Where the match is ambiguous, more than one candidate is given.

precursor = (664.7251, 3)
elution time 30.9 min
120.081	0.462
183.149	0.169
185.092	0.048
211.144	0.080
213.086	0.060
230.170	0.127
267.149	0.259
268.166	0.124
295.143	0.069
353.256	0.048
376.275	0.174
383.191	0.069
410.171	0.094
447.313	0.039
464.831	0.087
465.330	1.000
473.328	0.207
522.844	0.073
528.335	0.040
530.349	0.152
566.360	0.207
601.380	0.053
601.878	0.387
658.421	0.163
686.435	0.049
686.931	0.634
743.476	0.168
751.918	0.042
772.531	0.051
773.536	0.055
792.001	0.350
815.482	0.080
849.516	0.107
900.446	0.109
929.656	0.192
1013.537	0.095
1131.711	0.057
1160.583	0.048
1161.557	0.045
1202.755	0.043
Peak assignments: 376.275 y1, 929.656 y4, 465.330 y4^2+, 522.844 y5^2+, 1131.711 y6, 566.360 y6^2+, 1202.755 y7, 601.878 y7^2+, 658.421 y8^2+, 686.931 y9^2+, 743.476 y10^2+, 792.001 y11^2+, 528.335 y11^3+, 849.516 y12^2+, 295.143 b2, 410.171 b3, 267.149 a2, 183.149 int. PL-CO, 185.092 int. DP-CO, 211.144 int. PL, 213.086 int. DP, 268.166 int. PLG, 383.191 int. DPLG, 120.081 immonium F, 230.170 cleaved tag
First choice: FFDPLGLASDPVK[TMT6plex]K[TMT6plex] (prob. 0.99)
Mods: a TMT 6/10/11-plex tag on K13 and a TMT 6/10/11-plex tag on K14; Theoretical neutral mass: 1991.1497 Da; Cleavages seen: 10 of 13; Protein: Chlorophyll a-b binding protein CP29.2, chloroplastic (LHCB4.2, Q9XF88); Residues: 219-232; Organism: Arabidopsis thaliana; Precursor neutral mass: 1991.153 Da; Stretches of unproven order: P11-K13

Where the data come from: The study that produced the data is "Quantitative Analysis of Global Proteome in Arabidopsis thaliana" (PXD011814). The biological material was derived from Arabidopsis thaliana. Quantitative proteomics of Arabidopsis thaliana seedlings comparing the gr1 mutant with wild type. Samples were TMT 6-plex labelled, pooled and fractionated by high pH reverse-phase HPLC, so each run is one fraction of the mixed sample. The sample: material: seedling. For digestion, trypsin was used. Instrument: Q Exactive (fragmentation by HCD).